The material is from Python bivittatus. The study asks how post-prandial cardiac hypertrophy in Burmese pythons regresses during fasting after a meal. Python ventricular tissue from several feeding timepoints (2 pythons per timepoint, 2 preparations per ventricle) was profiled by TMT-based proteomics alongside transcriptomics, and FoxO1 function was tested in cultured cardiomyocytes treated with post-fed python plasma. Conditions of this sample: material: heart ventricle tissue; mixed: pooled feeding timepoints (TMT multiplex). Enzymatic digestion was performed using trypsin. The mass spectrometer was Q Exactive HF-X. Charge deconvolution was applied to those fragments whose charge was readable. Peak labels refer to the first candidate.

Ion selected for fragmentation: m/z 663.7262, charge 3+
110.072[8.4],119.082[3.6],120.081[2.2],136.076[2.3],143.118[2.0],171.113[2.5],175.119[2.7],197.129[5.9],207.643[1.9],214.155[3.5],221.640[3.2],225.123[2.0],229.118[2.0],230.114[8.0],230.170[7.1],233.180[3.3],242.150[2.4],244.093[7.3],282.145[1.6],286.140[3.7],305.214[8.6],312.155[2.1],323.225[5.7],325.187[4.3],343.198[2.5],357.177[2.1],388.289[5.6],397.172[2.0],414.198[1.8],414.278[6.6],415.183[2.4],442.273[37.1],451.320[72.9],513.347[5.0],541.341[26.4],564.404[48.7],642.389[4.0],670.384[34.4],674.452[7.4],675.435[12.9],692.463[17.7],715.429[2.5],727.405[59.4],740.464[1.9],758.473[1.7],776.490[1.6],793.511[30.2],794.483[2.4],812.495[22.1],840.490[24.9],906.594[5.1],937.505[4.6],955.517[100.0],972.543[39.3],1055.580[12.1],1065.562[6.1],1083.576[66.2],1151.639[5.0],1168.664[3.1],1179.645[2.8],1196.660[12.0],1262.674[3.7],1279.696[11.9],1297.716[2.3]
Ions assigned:
- y1, 451.320
- y2, 564.404
- y3, 692.463
- y4, 793.511
- y5, 906.594
- b1, 442.273
- b1++, 221.640
- b2, 541.341
- b3, 670.384
- b4, 727.405
- b5, 840.490
- b6, 955.517
- b7, 1083.576
- b8, 1196.660
- b9, 1297.716
- y3-H2O, 674.452
- y3-NH3, 675.435
- y4-NH3, 776.490
- b6-H2O, 937.505
- b7-H2O, 1065.562
- b9-H2O, 1279.696
- a1, 414.278
- a2, 513.347
- a3, 642.389
- a5, 812.495
- a7, 1055.580
- a8, 1168.664
- internal GL-CO, 143.118
- internal GL, 171.113
- internal QL-CO, 214.155
- internal VE, 229.118
- internal TQ, 230.114
- internal QL, 242.150
- internal DQ, 244.093
- internal VEG, 286.140
- internal QLT-H2O, 325.187
- internal QLT, 343.198
- internal LDQ, 357.177
- internal GLDQ, 414.198
- internal EGLD, 415.183
- immonium H, 110.072
- cleaved tag, 305.214
Suggested sequence: (+304.21)-HVEGLDQLTQLK(+304.21) (firm)
Mods: a TMTpro tag on the N-terminus and a TMTpro tag on K12
Formula: C76[13C]14H151N19[15N]4O26
Mass error: +0.8 ppm
Bonds covered: 11 of 11
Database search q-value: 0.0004
Protein: Protein phosphatase 1 regulatory subunit 7 (PPP1R7, A0A9F2QUS1)
Position in protein: 260-271
Observed mass: 1988.157 Da
Order not shown by the fragments: none